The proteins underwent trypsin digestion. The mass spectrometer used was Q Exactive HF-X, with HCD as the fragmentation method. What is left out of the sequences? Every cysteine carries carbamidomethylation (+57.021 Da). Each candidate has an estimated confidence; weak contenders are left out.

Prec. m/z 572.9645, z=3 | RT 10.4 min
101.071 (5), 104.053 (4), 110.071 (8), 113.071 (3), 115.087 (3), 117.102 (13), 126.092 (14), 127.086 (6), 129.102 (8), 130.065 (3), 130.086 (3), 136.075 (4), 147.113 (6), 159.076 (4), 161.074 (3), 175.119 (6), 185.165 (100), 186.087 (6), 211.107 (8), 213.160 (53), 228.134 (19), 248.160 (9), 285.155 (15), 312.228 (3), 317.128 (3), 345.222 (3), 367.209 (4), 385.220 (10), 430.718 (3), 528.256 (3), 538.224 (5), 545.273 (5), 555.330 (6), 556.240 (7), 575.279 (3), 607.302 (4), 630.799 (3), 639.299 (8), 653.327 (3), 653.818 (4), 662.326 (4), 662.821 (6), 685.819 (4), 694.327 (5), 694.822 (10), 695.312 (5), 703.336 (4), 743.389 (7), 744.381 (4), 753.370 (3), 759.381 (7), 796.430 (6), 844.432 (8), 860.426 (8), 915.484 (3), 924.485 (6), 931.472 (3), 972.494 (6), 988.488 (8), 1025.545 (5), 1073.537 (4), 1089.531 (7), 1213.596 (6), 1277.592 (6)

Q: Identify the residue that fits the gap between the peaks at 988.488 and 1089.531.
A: It works out to 101.043, which fits threonine (T) (residue mass 101.048).

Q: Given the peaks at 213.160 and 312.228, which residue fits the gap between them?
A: The gap equals 99.068 and corresponds to valine (V), which has a residue mass of 99.068.

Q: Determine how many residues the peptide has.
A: Peptide length = 16 residues.

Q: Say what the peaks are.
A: [(185.165, "a(2)"), (213.160, "b(2)"), (228.134, "internal VQ"), (285.155, "internal VQG"), (126.092, "Imm-K(ac)-NH3"), (694.822, "y(13)-NH3 2+"), (385.220, "y(3)"), (248.160, "y(2)"), (110.071, "Imm-H"), (129.102, "y(1)-H2O"), (988.488, "y(9)"), (860.426, "y(7)"), (639.299, "y(12) 2+"), (759.381, "y(6)"), (1089.531, "y(10)"), (147.113, "y(1)"), (1213.596, "y(12)-CH4SO"), (555.330, "y(4)"), (1277.592, "y(12)"), (924.485, "y(9)-CH4SO"), (186.087, "internal QG"), (796.430, "y(7)-CH4SO"), (101.071, "Imm-Q"), (694.327, "y(13)-H2O 2+"), (545.273, "y(10) 2+"), (367.209, "y(3)-H2O"), (159.076, "internal TG"), (607.302, "y(12)-CH4SO 2+"), (703.336, "y(13) 2+"), (104.053, "Imm-M"), (317.128, "internal QGM"), (931.472, "y(8)"), (312.228, "b(3)"), (430.718, "y(7) 2+"), (130.086, "y(1)-NH3")]

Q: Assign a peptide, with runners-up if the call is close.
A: VIVQGMTGATGM(ox)K(ac)HTK, 0.98

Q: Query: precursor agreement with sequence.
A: Compared with the calculated m/z (572.9639), the error amounts to +1.1 ppm.

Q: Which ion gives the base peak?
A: m/z 185.165, ion a(2), the first 2 residues (VI), charge 1+, minus CO.